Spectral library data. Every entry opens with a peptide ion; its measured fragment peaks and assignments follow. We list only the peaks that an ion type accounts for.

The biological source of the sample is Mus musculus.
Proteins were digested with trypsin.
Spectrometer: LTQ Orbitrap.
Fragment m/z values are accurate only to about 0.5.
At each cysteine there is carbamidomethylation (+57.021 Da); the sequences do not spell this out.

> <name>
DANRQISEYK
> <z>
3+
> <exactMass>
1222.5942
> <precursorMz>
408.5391
MZ INTENSITY ion
526.25 1000 y4
519.48 630 y8 2+
527.22 240 y4 M+1
585.27 221 b5
187.00 212 b2
159.01 211 a2
310.14 188 y2
349.79 187 b6 2+
639.34 132 y5
439.22 87 y3
586.30 62 b5 M+1
640.34 53 y5 M+1
462.31 41 y7 2+
320.23 38 y5 2+
421.19 36 y3-H2O
698.39 30 b6
457.29 30 b4
568.21 21 b5-NH3
458.26 12 b4 M+1
ID confidence: confident

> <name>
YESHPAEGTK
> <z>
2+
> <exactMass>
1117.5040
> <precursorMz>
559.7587
MZ INTENSITY ion
602.28 1000 y6
550.84 500 precursor-H2O 2+
603.41 413 y6 M+1
293.07 322 b2
826.46 316 y8
517.08 310 b4
265.21 306 a2
305.02 168 y3
505.47 147 y5
814.45 120 b7
434.18 109 y4
518.22 104 b4 M+1
489.12 88 a4
287.21 78 y3-H2O
815.60 75 b7 M+1
739.49 64 y7
499.24 62 b4-H2O
ID confidence: confident

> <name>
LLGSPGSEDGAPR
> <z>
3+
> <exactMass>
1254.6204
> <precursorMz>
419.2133
MZ INTENSITY ion
400.21 1000 y4
457.28 903 b10 2+
272.06 566 y2
343.12 288 y3
325.07 215 y3-H2O
172.03 133 y3 2+
174.92 130 y1
413.30 95 precursor-H2O 3+
ID confidence: fairly confident

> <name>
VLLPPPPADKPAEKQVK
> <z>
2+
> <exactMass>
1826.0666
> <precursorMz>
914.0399
MZ INTENSITY ion
751.73 1000 y14 2+
1404.83 326 y13
1405.89 161 y13 M+1
1308.69 159 b13-NH3
703.18 139 y13 2+
927.69 131 y8
654.48 119 y12 2+ or b13-H2O 2+
1028.79 112 b10
1501.85 112 y14
1325.85 110 b13
631.33 102 y5
799.51 101 y7
1307.68 83 y12
599.39 74 b6-H2O
1000.64 71 a10
356.24 57 y3-H2O
900.57 46 b9
781.46 44 y7-H2O
ID confidence: confident